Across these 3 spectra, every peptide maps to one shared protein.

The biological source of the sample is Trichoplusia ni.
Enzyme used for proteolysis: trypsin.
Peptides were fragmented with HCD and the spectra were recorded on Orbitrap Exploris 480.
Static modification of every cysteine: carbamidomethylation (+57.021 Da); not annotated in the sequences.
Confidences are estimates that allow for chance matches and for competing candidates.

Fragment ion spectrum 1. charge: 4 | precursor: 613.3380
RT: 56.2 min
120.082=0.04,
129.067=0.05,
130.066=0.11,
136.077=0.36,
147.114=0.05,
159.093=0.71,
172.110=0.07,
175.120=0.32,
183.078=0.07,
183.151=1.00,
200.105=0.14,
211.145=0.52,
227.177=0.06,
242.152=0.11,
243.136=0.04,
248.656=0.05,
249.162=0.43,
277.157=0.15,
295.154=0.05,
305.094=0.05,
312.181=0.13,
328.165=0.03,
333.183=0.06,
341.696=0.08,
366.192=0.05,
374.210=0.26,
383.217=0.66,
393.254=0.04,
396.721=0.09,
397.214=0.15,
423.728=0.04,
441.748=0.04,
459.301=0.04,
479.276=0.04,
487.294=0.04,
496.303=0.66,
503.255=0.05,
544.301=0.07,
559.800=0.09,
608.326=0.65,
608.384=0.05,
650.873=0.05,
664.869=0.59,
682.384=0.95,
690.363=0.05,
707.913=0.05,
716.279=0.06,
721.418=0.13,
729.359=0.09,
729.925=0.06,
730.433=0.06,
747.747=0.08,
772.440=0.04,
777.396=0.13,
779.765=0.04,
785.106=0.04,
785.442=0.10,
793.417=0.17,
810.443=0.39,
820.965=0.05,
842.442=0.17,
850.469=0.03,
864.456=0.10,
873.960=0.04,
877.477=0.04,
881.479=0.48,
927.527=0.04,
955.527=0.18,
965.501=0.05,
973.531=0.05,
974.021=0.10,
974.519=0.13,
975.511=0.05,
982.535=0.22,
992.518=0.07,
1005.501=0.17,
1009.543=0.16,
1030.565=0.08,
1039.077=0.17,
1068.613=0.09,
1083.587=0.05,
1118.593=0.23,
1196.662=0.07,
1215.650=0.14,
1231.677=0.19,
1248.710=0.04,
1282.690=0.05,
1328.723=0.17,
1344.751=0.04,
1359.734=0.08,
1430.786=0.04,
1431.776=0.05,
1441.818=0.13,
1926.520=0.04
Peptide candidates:
- PLYLSQDRLELLQAQWLAHR - 0.99
Fragment annotation: a2 = 183.15; y5 = 682.38; W immonium = 159.09; y4 = 496.30; y3 = 383.22; b10^2 = 608.33; b11^2 = 664.87; b2 = 211.15; y7 = 881.48; LY-CO internal = 249.16; y6 = 810.44; Y immonium = 136.08; y1 = 175.12; b3 = 374.21; y16^2 = 982.54; b11 = 1328.72; y17^2 = 1039.08; y6-NH3 = 793.42; y8 = 1009.54; y6-NH3^2 = 397.21; LY internal = 277.16; b10 = 1215.65; QA internal = 200.11; y2 = 312.18; b12 = 1441.82; y16-NH3^2 13C = 974.52; b12^2 = 721.42; LQ internal = 242.15; y7-NH3 = 864.46; b13^2 = 785.44; y16-NH3^2 = 974.02; y5^2 = 341.70; y17-NH3^2 = 1030.57; y8-NH3 = 992.52; QA-CO internal = 172.11; LL internal = 227.18; y5-NH3^2 = 333.18; b14^2 = 820.97; y16-H2O^2 = 973.53; y3-NH3 = 366.19; y4^2 = 248.66; y2-NH3 = 295.15; LE internal = 243.14; b4 = 487.29; y4-NH3 = 479.28; a4 = 459.30; y19^3 = 785.11; QAQ internal = 328.17

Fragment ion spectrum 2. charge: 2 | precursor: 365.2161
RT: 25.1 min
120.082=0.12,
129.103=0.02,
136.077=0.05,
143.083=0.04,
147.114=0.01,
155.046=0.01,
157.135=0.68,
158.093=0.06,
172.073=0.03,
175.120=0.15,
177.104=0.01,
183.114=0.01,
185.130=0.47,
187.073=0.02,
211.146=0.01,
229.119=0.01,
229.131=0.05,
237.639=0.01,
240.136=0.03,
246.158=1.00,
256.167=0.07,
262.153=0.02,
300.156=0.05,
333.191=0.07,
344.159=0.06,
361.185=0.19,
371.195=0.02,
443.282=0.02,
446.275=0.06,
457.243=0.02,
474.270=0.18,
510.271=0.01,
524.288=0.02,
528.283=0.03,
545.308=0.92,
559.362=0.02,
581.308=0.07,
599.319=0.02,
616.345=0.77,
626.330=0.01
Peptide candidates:
- LAALDAR - 0.99
Fragment annotation: y2 = 246.16; y5 = 545.31; y6 = 616.35; a2 = 157.14; b2 = 185.13; y3 = 361.19; y4 = 474.27; y1 = 175.12; b3 = 256.17; y1-NH3 = 158.09; y3-NH3 = 344.16; ALD internal = 300.16; y2-NH3 = 229.13; AA internal = 143.08; y5-NH3 = 528.28; AALD internal = 371.20; DA internal = 187.07; y6-NH3 = 599.32; y4-NH3 = 457.24; y4^2 = 237.64; LD internal = 229.12

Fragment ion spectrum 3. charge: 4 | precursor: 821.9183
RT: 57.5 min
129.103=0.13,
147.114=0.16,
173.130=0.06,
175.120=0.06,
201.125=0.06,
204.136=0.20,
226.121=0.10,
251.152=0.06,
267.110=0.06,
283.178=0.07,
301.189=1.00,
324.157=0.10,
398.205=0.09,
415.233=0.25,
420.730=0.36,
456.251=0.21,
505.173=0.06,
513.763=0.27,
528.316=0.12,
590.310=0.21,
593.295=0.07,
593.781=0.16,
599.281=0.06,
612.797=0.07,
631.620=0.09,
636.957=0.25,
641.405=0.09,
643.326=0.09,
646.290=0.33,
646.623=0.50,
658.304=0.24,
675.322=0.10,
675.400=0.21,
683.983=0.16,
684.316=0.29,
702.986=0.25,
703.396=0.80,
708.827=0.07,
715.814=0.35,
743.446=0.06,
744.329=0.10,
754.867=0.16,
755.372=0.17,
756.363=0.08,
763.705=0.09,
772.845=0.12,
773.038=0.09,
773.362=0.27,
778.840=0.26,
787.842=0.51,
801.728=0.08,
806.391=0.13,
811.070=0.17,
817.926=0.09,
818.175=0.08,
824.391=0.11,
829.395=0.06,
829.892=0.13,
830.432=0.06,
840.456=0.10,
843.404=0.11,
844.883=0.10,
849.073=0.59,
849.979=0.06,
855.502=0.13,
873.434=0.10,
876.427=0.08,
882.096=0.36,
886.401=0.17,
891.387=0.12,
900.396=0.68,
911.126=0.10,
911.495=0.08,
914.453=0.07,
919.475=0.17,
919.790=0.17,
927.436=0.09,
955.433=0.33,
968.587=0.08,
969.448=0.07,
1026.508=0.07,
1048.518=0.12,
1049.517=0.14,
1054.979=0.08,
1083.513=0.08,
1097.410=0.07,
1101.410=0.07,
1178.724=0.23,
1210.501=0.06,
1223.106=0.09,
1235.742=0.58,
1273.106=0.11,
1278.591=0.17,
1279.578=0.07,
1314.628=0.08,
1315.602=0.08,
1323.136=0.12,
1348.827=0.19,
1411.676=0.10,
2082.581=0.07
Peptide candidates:
- RGAAAYIHADCEN(deam)GSPQHLGPLLDVLLNPGK - 0.99
Fragment annotation: y3 = 301.19; b7 = 703.40; b17^2 = 900.40; b24^3 = 849.07; y12 = 1235.74; b15^2 = 787.84; b18^3 13C = 646.62; b8^2 = 420.73; b25^3 = 882.10; b13^2 = 715.81; b18^3 = 646.29; b19^3 13C = 684.32; b10^2 = 513.76; b15-H2O^2 = 778.84; y4 = 415.23; b20^3 = 702.99; b12^2 = 658.30; y11 = 1178.72; b9^2 = 456.25; a7 = 675.40; b6 = 590.31; y2 = 204.14; y13 = 1348.83; b26^3 = 919.79; y1 = 147.11; b11^2 = 593.78; b19^3 = 683.98; y1-H2O = 129.10; y8 = 855.50; y5 = 528.32; b17-H2O^2 = 891.39; b24^2 = 1273.11; b8 = 840.46; PQ internal = 226.12; b14^2 = 744.33; y23^2 = 1223.11; b22^3 = 773.04; y4-NH3 = 398.21; y6 = 641.41; b9 = 911.50; b12 = 1315.60; y9 = 968.59; y3-H2O = 283.18; b10 = 1026.51; y14^2 = 743.45; IH internal = 251.15

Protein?
E3 ubiquitin-protein ligase (LOC113498820, A0A7E5W2M6).